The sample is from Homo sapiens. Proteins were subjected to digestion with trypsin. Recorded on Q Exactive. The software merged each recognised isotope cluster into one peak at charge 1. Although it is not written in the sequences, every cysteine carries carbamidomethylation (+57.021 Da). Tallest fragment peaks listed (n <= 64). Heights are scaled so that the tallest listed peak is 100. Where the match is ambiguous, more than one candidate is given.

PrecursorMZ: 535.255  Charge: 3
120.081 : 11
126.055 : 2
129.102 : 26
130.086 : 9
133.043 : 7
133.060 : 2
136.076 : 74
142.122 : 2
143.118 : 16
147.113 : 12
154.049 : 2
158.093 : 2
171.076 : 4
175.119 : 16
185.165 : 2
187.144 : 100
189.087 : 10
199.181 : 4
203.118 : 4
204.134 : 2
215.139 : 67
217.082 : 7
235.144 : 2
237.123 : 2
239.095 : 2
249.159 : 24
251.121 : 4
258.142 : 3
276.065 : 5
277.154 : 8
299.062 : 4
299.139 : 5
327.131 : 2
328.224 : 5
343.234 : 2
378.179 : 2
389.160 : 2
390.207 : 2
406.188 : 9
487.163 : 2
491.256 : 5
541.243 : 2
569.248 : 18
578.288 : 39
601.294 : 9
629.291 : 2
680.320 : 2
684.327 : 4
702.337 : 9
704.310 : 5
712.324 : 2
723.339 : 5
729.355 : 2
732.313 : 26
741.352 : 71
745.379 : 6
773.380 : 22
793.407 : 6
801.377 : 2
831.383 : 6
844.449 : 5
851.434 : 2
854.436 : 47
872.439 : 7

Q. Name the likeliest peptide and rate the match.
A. LRSEDTAVYYCAR
Probability: 99%

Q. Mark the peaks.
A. 136.076 -> imm(Y); 854.436 -> b8-H2O; 732.313 -> y5; 773.380 -> b7; 569.248 -> y4; 175.119 -> y1; 406.188 -> y3; 702.337 -> b6; 601.294 -> b5; 872.439 -> b8; 133.043 -> imm(C(cam)); 745.379 -> a7; 831.383 -> y6; 844.449 -> a8; 684.327 -> b6-H2O; 389.160 -> y3-NH3; 487.163 -> int YYC; 158.093 -> y1-NH3